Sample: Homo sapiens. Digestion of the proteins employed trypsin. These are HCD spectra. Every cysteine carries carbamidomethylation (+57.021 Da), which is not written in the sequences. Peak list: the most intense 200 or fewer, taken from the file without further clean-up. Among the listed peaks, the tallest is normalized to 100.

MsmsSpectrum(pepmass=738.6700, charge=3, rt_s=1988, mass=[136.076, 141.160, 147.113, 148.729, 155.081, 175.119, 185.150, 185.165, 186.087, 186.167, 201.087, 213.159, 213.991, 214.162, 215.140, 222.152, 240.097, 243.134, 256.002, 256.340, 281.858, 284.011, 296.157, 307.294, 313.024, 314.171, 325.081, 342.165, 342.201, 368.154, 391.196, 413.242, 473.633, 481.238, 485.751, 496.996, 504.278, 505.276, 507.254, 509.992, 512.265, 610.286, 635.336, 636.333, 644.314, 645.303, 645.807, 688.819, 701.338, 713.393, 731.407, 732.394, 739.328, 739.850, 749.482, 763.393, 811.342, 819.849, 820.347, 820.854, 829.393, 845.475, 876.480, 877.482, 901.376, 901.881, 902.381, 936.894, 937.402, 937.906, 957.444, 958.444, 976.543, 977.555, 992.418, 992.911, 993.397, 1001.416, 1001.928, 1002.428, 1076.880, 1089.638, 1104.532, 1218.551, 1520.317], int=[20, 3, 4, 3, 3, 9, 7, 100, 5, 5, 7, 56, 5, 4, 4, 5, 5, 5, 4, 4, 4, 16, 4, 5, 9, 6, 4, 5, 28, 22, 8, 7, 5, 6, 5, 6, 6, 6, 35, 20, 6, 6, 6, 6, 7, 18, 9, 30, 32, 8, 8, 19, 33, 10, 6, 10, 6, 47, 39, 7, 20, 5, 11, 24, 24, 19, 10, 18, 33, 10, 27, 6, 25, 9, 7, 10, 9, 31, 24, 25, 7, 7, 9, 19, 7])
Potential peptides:
* VIEAYCTSAN[+0.9840]FQQGHGSSTR 0.98
PTMs: deamidation on N10; Molecular formula: C92H140N28O34S; Monoisotopic mass: 2212.9807 Da; Share of listed intensity explained: 57%; Protein match: Rho guanine nucleotide exchange factor 6 (ARHGEF6, Q15052); Position in protein: 662-681; Taxon: Homo sapiens; Order taken from the database: V1-I2, C6-A9, G16-T19
Peak annotations:
imm. Y: 136.076
y1: 175.119
a2: 185.165
int. QG: 186.087
a2 iso1: 186.167
int. EA: 201.087
b2: 213.159
b2 iso1: 214.162
int. IE-28: 215.140
int. IE: 243.134
int. IEA: 314.171
y7-18(2+): 342.165
b3: 342.201
b4: 413.242
y5: 507.254
y11(2+): 610.286
y6: 644.314
y7: 701.338
y15-17(2+): 811.342
y15(2+): 819.849
y15(2+) iso1: 820.347
y15(2+) iso2: 820.854
y8: 829.393
y16(2+): 901.376
y16(2+) iso1: 901.881
y16(2+) iso2: 902.381
y17(2+): 936.894
y17(2+) iso1: 937.402
y17(2+) iso2: 937.906
y9: 957.444
y9 iso1: 958.444
y18-18(2+): 992.418
y18-17(2+): 992.911
y18(2+): 1001.416
y10: 1104.532